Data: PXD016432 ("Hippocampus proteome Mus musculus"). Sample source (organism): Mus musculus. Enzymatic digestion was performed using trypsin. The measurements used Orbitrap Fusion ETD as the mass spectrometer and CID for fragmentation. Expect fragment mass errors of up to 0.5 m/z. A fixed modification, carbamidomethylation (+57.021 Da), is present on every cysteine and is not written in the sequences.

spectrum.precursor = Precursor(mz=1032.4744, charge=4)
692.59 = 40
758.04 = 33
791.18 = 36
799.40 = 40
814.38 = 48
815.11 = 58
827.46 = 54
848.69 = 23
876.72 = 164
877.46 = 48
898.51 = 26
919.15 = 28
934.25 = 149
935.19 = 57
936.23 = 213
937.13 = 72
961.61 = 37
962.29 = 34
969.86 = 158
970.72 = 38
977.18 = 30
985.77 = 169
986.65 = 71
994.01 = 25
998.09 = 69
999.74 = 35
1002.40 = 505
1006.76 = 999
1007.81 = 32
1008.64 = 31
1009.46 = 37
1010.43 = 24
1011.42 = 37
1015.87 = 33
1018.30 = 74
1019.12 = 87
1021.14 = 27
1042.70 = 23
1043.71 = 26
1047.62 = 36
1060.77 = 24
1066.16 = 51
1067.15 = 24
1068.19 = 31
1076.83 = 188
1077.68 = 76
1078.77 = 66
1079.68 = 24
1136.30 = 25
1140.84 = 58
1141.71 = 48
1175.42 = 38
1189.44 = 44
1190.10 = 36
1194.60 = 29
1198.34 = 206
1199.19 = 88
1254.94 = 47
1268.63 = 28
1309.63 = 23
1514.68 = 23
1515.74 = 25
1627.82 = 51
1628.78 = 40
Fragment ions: no assignments
First choice: no confident match
Measured neutral mass: 4125.868 Da